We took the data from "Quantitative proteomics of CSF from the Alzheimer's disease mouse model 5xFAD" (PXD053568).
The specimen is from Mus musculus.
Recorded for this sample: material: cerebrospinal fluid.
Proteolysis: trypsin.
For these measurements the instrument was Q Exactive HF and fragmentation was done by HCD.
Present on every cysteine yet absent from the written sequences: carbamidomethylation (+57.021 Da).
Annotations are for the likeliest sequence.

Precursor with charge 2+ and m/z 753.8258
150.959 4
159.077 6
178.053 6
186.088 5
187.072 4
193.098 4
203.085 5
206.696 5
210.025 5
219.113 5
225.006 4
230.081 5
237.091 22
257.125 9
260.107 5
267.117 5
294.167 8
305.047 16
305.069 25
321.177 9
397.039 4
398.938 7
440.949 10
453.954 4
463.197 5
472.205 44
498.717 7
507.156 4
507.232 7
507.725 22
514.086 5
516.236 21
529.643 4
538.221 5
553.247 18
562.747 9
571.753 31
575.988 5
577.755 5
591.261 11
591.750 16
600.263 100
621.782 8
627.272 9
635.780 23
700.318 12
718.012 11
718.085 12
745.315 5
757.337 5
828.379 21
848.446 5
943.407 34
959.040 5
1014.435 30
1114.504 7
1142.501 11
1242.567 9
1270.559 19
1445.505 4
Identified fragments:
internal-AD-CO 159.077
internal-QG 186.088
internal-AD 187.072
internal-AM 203.085
y2 237.091
internal-AQG 257.125
internal-GAM 260.107
b2 294.167
b9-H2O++ 463.197
b9++ 472.205
b10-H2O++ 498.717
b10++ 507.725
b5 553.247
b11-H2O++ 562.747
b11++ 571.753
b12-H2O++ 591.261
b12-NH3++ 591.750
b12++ 600.263
b13-NH3++ 627.272
b13++ 635.780
b6 700.318
prec-NH3++ 745.315
b7 757.337
b8 828.379
b9 943.407
b10 1014.435
a11 1114.504
b11 1142.501
a13 1242.567
b13 1270.559
Interpretation: RHSGDFGADAQGAMS
Conf.: 0.99
Protein match: Myoglobin (Mb, P04247)
Position in protein: 119-133
Protein's organism: Mus musculus
Precursor neutral mass: 1505.637 Da
Peptide ends: one end was not made by the enzyme
Residues the ladder does not order: R1-H2, S3-D5, M14-S15